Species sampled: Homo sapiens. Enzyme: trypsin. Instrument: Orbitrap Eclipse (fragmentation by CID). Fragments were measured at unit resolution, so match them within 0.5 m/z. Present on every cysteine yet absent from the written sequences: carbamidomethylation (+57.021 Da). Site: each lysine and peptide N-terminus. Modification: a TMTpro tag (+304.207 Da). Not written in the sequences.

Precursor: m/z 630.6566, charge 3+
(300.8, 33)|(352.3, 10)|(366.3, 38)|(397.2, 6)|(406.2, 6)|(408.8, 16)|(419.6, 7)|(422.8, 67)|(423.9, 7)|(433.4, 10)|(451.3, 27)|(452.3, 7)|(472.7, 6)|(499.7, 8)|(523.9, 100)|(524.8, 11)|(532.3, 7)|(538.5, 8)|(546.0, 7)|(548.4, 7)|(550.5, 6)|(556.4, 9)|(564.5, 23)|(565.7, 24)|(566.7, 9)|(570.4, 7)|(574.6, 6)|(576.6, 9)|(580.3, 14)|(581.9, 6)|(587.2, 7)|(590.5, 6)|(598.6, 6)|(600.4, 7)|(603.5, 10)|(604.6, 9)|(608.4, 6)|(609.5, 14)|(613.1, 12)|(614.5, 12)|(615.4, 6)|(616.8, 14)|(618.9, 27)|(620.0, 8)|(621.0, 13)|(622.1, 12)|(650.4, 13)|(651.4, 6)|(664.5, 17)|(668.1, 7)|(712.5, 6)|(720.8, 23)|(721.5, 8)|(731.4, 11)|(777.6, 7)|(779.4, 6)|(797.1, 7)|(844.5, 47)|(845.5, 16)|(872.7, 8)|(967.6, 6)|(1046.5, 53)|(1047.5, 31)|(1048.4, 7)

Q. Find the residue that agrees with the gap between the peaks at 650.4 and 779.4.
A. The two peaks differ by 129.0; this matches glutamate (E), residue mass 129.0.

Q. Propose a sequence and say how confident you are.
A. THGMLPGLEPFSHY, 0.99

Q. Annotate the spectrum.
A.
ion	m/z
b3++	300.8
b4++	366.3
b5++	422.8
b7++	499.7
y9++	523.9
b8++	556.4
y10++	580.3
b3	600.4
b9++	621.0
y5	650.4
y5 iso1	651.4
b4	731.4
y6	779.4
b5	844.5
b5 iso1	845.5
y9	1046.5
y9 iso1	1047.5

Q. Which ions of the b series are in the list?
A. b3, b4, b5, b7, b8 and b9.